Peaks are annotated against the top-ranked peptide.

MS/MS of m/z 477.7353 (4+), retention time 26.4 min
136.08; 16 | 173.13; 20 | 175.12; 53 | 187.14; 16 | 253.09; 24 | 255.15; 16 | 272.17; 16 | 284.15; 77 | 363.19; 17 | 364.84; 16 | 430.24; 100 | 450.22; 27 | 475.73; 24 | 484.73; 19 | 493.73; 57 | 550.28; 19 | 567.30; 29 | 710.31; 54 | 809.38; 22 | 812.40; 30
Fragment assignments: 430.24 y4, 284.15 y5^2+, 493.73 y10^2+, 710.31 b7, 175.12 y1, 812.40 y8, 567.30 y5, 450.22 y9^2+, 253.09 internal DH, 809.38 b8, 550.28 y11^2+, 484.73 y10-H2O^2+, 363.19 y7^2+, 272.17 y2, 255.15 y2-NH3
Assignment: VDHETAGVLSSSGTHSAPR
Estimated confidence: confident, 99%
Competing matches: none close
Calculated mass: 1906.9133 Da; Mass error: -0.6 ppm; Bonds covered: 10 of 18; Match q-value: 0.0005; Species: Rattus norvegicus; Observed mass: 1906.912 Da

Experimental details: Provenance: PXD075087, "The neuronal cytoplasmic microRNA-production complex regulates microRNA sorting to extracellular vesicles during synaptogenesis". The sample analysed here came from Rattus norvegicus. Proteomics of TRBP immunoprecipitates from rat primary neurons at 7 days in vitro, to find TRBP-interacting RNA-binding proteins. The study links TRBP to microRNA sorting into extracellular vesicles. Only TRBP immunoprecipitation runs are shown here. Sample details: material: primary embryonic neurons; time: 7 days in vitro; treatment: TRBP antibody immunoprecipitation. Enzymatic digestion was performed using trypsin. For these measurements the instrument was Q Exactive Plus.